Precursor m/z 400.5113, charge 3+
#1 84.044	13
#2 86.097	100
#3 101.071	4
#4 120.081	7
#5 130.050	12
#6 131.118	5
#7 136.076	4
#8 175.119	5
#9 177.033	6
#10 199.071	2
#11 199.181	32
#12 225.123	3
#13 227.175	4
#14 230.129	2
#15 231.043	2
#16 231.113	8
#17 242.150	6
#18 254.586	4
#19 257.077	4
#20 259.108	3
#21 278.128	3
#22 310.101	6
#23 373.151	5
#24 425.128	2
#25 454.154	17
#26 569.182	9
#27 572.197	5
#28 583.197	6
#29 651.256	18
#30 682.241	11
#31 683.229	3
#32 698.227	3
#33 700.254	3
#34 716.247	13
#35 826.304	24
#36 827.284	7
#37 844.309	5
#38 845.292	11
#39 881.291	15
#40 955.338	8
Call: IIQFDC(gsh)R, leaning
Ions assigned: 84.044: immonium Q-NH3, 86.097: immonium L/I, 101.071: immonium Q, 120.081: immonium F, 175.119: y1+, 199.181: a2+, 227.175: b2+, 242.150: int IQ, 583.197: y2+, 698.227: y3+, 827.284: y4-H2O+, 845.292: y4+, 955.338: y5-H2O+

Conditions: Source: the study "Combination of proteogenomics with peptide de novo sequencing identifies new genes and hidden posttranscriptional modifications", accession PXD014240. The sample originates from Sordaria macrospora. The sample: strain: R19027 (wild type); genotype: wild type; genome: PRJNA391581; material: mycelium; time: 7 days; medium: BMM liquid medium; method: trypsin digestion, pH 8. Proteolysis was carried out with trypsin.